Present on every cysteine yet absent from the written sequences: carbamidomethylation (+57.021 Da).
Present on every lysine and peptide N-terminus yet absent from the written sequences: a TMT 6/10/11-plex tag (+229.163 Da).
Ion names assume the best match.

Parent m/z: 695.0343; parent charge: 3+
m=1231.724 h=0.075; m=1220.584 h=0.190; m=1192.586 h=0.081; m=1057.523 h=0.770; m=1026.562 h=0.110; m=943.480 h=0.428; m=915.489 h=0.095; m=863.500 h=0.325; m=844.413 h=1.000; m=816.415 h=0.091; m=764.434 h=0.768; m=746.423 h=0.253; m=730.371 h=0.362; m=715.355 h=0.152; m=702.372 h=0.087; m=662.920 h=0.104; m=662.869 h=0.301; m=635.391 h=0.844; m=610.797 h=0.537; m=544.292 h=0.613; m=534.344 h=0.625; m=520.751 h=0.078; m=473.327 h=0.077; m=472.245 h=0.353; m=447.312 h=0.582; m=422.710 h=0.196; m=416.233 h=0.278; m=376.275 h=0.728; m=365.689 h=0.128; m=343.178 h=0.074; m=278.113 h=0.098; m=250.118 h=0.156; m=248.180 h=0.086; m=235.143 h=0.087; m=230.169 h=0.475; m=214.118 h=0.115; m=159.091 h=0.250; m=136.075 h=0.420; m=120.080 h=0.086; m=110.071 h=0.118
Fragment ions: 136.075 -> immonium Y, 159.091 -> immonium W, 214.118 -> NV internal, 230.169 -> whole tag, 250.118 -> NY-28 internal, 278.113 -> NY internal, 376.275 -> y1, 416.233 -> b2, 447.312 -> y2, 534.344 -> y3, 544.292 -> b3, 635.391 -> y4, 702.372 -> a4, 730.371 -> b4, 746.423 -> y5-18, 764.434 -> y5, 816.415 -> a5, 844.413 -> b5, 863.500 -> y6, 915.489 -> a6, 943.480 -> b6, 1026.562 -> y7, 1057.523 -> b7, 1192.586 -> a8, 1220.584 -> b8
Call: ADQWNVNYVETSAK
Chance of being right: 99%
PTMs: only the fixed ones; Elemental formula: C87[13C]8H145N21[15N]2O29; Theoretical neutral mass: 2082.0788 Da; Precursor mass error: +1.1 ppm; Share of listed intensity explained: 80%; Protein match: Small monomeric GTPase (RALA, A0ABI7XH31); Precursor neutral mass: 2082.081 Da

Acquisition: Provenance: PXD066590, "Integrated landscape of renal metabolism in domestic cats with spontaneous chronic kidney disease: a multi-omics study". Species: Felis catus. Sample details: material: kidney cortex. The proteins were cleaved with trypsin. Data acquired on Orbitrap Fusion Lumos.